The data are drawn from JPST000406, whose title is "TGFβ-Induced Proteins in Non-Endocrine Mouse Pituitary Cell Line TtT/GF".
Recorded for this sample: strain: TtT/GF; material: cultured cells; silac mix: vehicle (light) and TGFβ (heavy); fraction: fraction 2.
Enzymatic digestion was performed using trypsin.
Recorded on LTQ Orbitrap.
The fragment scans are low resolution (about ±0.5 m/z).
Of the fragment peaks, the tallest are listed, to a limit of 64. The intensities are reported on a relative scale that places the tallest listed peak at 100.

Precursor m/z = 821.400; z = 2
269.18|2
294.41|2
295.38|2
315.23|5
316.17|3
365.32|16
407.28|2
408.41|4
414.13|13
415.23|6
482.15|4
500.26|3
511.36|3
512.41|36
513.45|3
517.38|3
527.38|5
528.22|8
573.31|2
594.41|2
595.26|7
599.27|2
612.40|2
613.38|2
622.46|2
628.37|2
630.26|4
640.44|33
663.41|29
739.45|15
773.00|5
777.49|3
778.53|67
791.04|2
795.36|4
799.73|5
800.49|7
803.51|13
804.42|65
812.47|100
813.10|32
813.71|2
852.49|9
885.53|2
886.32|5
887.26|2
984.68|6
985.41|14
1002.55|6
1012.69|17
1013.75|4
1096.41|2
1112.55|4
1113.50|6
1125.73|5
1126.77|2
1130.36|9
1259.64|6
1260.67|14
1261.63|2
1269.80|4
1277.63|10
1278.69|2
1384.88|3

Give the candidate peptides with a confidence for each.
1. QEDGSLC(cam)LVQFPSR(+6) - 99%

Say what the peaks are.
ion	m/z
parent-18^2	812.47
y4	512.41
y5	640.44
y8	1012.69
y3	365.32
y6	739.45
b9-17	985.41
b11-17	1260.67
b11	1277.63
y7	852.49
b9	1002.55
b11-18	1259.64
b10-17	1113.50
y9	1125.73
b10-18	1112.55
y8 iso1	1013.75
y11	1269.80
b6	630.26
y12	1384.88
y4 iso1	513.45
b5	517.38
b5-17	500.26
y5-18	622.46
b6-18	612.40
b11 iso1	1278.69
y9 iso1	1126.77
b11-17 iso1	1261.63

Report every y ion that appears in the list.
y3, y4, y5, y6, y7, y8, y9, y11 and y12.

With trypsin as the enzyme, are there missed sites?
No.